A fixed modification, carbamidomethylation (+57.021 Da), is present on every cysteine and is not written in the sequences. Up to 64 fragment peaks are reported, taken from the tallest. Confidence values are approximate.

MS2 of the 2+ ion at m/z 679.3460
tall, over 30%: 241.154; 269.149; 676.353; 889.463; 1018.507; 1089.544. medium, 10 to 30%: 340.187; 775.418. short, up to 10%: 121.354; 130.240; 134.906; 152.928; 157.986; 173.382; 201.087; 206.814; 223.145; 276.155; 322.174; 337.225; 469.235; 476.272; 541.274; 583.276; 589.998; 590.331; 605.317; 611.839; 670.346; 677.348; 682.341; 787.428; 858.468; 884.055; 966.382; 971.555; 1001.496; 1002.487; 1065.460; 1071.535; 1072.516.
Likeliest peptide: (+26.02)-ELAENVAESLEK
Certainty: 0.90
Runners-up: nothing close
Theoretical neutral mass: 1356.6773 Da
Share of listed intensity explained: 82%
Bonds covered: 8 of 11
Precursor neutral mass: 1356.677 Da
Peaks accounted for:
  276.155 y2
  476.272 y4
  605.317 y5
  676.353 y6
  775.418 y7
  889.463 y8
  1018.507 y9
  1089.544 y10
  269.149 b2
  340.187 b3
  469.235 b4
  583.276 b5
  682.341 b6
  1071.535 y10-H2O
  1072.516 y10-NH3
  322.174 b3-H2O
  241.154 a2
  670.346 precursor-H2O 2+
  201.087 int(AE)

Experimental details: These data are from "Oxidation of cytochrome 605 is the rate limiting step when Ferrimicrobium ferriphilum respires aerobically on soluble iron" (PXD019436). This one is from Ferrimicrobium acidiphilum DSM 19497. Sample conditions: strain: DSM 19497; material: cells. The sample was digested using trypsin. Which instrument and fragmentation? Orbitrap Fusion and HCD.